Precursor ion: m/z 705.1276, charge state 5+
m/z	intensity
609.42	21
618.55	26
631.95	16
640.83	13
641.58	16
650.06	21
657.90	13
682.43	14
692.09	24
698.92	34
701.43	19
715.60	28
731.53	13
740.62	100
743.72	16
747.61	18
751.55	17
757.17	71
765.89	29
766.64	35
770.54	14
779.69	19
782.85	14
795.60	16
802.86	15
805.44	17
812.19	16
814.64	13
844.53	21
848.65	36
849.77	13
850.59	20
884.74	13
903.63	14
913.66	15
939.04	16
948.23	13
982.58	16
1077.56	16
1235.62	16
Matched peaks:
y11 2+	618.55
b12 2+	650.06
y12 2+	692.09
b13 2+	715.60
y13 2+	740.62
b14 2+	765.89
y6	805.44
b15 2+	814.64
y15 2+	848.65
y17 2+	948.23
b9	982.58
y9	1077.56
y11	1235.62
Rank 1: RTNSDSALHQSTMTPAQSEPFSAGSQDMQQKR
Chance of being right: 90%
Modifications: none
Explained intensity: 40%
Cleavages seen: 11 of 31
Source protein: CREB-regulated transcription coactivator 1 isoform X1 (CRTC1, A0ABM5ELL4)
Protein positions: 149-180

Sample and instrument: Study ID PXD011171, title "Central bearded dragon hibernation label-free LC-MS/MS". Species sampled: Pogona vitticeps. The proteins had been digested by trypsin. Instrument | Orbitrap Fusion Lumos. Low-resolution MS/MS; allow 0.5 m/z on fragment masses.